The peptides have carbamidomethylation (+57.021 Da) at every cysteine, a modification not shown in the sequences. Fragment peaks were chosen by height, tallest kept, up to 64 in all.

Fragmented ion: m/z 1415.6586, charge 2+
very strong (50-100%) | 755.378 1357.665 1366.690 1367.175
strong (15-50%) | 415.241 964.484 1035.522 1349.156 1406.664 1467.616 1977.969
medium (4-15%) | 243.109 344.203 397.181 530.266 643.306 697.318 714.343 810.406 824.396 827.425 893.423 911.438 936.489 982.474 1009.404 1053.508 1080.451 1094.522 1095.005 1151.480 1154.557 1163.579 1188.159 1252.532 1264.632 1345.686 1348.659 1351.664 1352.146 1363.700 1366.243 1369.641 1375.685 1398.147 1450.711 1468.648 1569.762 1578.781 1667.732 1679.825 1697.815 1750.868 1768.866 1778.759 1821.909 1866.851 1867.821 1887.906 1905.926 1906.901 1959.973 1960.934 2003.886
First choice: NQTALDALHAQTVSQTAASS[Phospho]PQDAYR[Label:13C(6)] (confident, 98%)
PTMs: phosphorylation on S20 and a heavy SILAC label on R26; Molecular formula: C108[13C]6H183N36O46P; Error: +0.0 ppm; From protein: Histone-lysine N-methyltransferase, H3 lysine-79 specific (DOT1L, Q8TEK3); Location: 429-454; Species: Homo sapiens; Measured neutral mass: 2829.303 Da; Stretches of unproven order: N1-Q2, T3-D6, S19-S20, P21-Q22, Y25-R26
Matched peaks: b2 at 243.109; y2 at 344.203; b4-H2O at 397.181; y3 at 415.241; y4 at 530.266; b6 at 643.306; b7-NH3 at 697.318; b7 at 714.343; y6 at 755.378; b8-NH3 at 810.406; y7-H3PO4 at 824.396; b8 at 827.425; y8-H3PO4 at 911.438; a9 at 936.489; b9 at 964.484; y9-H3PO4 at 982.474; y8 at 1009.404; b10 at 1035.522; y10-H3PO4 at 1053.508; y9 at 1080.451; y20^2 at 1094.522; y10 at 1151.480; y11-H3PO4 at 1154.557; b11 at 1163.579; y11 at 1252.532; b12 at 1264.632; b13-H2O at 1345.686; b13 at 1363.700; precursor-H3PO4^2 at 1366.690; y13-H3PO4 at 1369.641; precursor-H2O^2 at 1406.664; b14 at 1450.711; y13 at 1467.616; y15-H3PO4 at 1569.762; b15 at 1578.781; y15 at 1667.732; b16 at 1679.825; y16-H3PO4 at 1697.815; b17 at 1750.868; y17-H3PO4 at 1768.866; y16-NH3 at 1778.759; b18 at 1821.909; y17 at 1866.851; y18-H3PO4 at 1905.926; b20-H3PO4 at 1977.969; y18 at 2003.886

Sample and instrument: Sample from Homo sapiens. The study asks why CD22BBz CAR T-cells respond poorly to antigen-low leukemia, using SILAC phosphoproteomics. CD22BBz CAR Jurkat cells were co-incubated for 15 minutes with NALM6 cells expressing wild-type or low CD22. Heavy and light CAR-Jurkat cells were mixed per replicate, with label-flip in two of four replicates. The sample: strain: Jurkat (CD22BBz CAR clone) co-incubated with NALM6; material: cells; time: 15 min co-incubation; extract: phosphopeptides (TiO2 and Fe-NTA enrichment); fraction: high pH fraction 5. Enzyme: trypsin. Note that the data were acquired on Q Exactive HF-X with HCD fragmentation.